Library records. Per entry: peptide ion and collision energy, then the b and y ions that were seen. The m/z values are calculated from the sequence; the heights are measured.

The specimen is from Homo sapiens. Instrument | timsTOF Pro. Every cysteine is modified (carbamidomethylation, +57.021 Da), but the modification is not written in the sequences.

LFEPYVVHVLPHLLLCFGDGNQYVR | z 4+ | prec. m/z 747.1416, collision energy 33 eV
<pre>
261.160	1000 [b2]
390.202	342 [b3]
565.309	292 [y4]
679.352	352 [y5]
716.393	346 [b12^2]
772.935	450 [b13^2]
851.401	297 [y7]
908.422	446 [y8]
1001.022	277 [y17^2]
1119.086	599 [y19^2]
</pre>

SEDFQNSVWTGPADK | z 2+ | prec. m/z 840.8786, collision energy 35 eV
<pre>
332.109	732 [b3]
333.177	456 [y3]
430.230	502 [y4]
479.177	485 [b4]
487.251	1000 [y5]
588.299	536 [y6]
607.236	694 [b5]
721.279	590 [b6]
774.378	582 [y7]
808.311	205 [b7]
873.446	301 [y8]
907.379	280 [b8]
960.479	218 [y9]
1074.521	251 [y10]
1093.458	172 [b9]
1202.580	368 [y11]
1349.648	331 [y12]
1419.618	352 [b13]
</pre>

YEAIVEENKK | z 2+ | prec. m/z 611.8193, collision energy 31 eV
<pre>
293.113	357 [b2]
364.150	912 [b3]
389.251	445 [y3]
477.234	483 [b4]
518.293	685 [y4]
576.303	525 [b5]
647.336	559 [y5]
705.345	214 [b6]
746.404	1000 [y6]
834.388	248 [b7]
859.488	395 [y7]
930.525	286 [y8]
1059.568	378 [y9]
</pre>

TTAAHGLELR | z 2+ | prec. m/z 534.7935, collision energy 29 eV
<pre>
203.103	314 [b2]
274.140	644 [b3]
288.203	372 [y2]
345.177	460 [b4]
417.246	318 [y3]
482.236	391 [b5]
530.330	682 [y4]
539.257	398 [b6]
587.351	755 [y5]
652.341	418 [b7]
724.410	659 [y6]
781.384	510 [b8]
795.447	1000 [y7]
866.484	517 [y8]
894.468	80 [b9]
967.532	353 [y9]
</pre>

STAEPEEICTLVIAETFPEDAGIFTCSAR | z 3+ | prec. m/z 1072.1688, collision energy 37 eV
<pre>
389.167	812 [b4]
493.219	656 [y4]
594.266	656 [y5]
662.304	403 [y12^2]
741.335	838 [y6]
744.305	253 [b7]
786.362	396 [y14^2]
850.883	71 [y15^2]
854.419	649 [y7]
857.389	624 [b8]
886.401	597 [y16^2]
911.440	136 [y8]
942.943	1000 [y17^2]
992.478	929 [y18^2]
1323.600	812 [y12]
1330.620	149 [b12]
1443.704	247 [b13]
</pre>

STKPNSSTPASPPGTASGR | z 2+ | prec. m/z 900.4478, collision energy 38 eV
<pre>
491.257	580 [y5]
548.279	580 [y6]
900.442	779 [b9]
900.453	1000 [y10]
1155.564	557 [b12]
</pre>

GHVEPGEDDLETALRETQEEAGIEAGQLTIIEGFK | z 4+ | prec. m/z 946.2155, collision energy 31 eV
<pre>
294.181	764 [y2]
351.203	577 [y3]
480.245	577 [y4]
588.835	577 [y11^2]
593.329	967 [y5]
653.356	1000 [y12^2]
675.794	886 [b13^2]
706.413	764 [y6]
807.461	309 [y7]
920.545	325 [y8]
1048.604	528 [y9]
1105.625	528 [y10]
1118.504	691 [b20^2]
1176.662	699 [y11]
1182.533	317 [b22^2]
1239.075	577 [b23^2]
</pre>

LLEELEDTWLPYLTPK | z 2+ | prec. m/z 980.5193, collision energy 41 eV
<pre>
244.166	643 [y2]
345.213	555 [y3]
356.218	494 [b3]
458.297	786 [y4]
485.261	390 [b4]
598.345	275 [b5]
621.361	610 [y5]
718.413	417 [y6]
727.387	539 [b6]
831.497	1000 [y7]
842.414	434 [b7]
1017.577	247 [y8]
1118.625	49 [y9]
1233.651	412 [y10]
1242.625	374 [b10]
1362.694	330 [y11]
</pre>

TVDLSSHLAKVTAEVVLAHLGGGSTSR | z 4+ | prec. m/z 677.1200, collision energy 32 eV
<pre>
436.223	448 [y9^2]
516.266	123 [b5]
528.283	929 [y11^2]
564.274	701 [y6]
576.325	149 [b11^2]
621.295	916 [y7]
627.352	1000 [y13^2]
691.873	416 [y14^2]
734.379	786 [y8]
776.422	727 [b15^2]
777.915	591 [y16^2]
853.441	286 [b8]
871.438	682 [y9]
924.479	708 [b9]
942.475	156 [y10]
</pre>

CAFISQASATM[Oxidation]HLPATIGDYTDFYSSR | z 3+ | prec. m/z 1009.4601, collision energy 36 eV
<pre>
492.228	1000 [b4]
579.260	902 [b5]
774.342	539 [y6]
778.355	382 [b7]
796.865	814 [y14^2]
875.389	255 [y7]
908.940	873 [b17^2]
995.454	824 [y17^2]
1037.472	804 [b10]
1038.453	529 [y8]
1045.978	637 [y18^2]
1125.013	441 [y20^2]
1324.619	853 [y24^2]
</pre>

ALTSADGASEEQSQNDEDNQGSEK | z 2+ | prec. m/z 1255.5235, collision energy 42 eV
<pre>
559.272	912 [b6]
662.310	655 [y6]
687.331	734 [b8]
774.363	106 [b9]
777.337	372 [y7]
903.405	496 [b10]
906.380	1000 [y8]
1021.407	664 [y9]
1032.448	743 [b11]
1135.450	637 [y10]
1160.507	283 [b12]
1247.539	637 [b13]
1375.597	203 [b14]
</pre>

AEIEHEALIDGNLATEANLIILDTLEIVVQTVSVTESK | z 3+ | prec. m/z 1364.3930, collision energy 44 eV
<pre>
464.235	1000 [y4]
563.304	675 [y5]
650.336	356 [y6]
703.352	788 [b13^2]
749.404	469 [y7]
978.510	425 [y9]
1077.579	638 [y10]
1121.547	462 [b10]
1418.774	137 [y13]
</pre>

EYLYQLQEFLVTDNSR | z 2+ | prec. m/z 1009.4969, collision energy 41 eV
<pre>
293.113	458 [b2]
376.194	1000 [y3]
406.197	542 [b3]
491.221	716 [y4]
569.261	308 [b4]
592.269	527 [y5]
691.337	547 [y6]
697.319	264 [b5]
804.421	866 [y7]
810.403	249 [b6]
938.462	209 [b7]
951.489	383 [y8]
1080.532	219 [y9]
1208.591	254 [y10]
1214.573	189 [b9]
1321.675	249 [y11]
</pre>

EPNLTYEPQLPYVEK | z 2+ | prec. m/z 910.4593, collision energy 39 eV
<pre>
276.155	863 [y2]
341.146	678 [b3]
375.224	891 [y3]
454.230	603 [b4]
555.277	699 [b5]
635.340	555 [y5]
718.341	226 [b6]
748.424	62 [y6]
847.383	637 [b7]
973.535	1000 [y8]
1102.578	363 [y9]
1185.579	151 [b10]
1265.641	336 [y10]
1366.689	288 [y11]
</pre>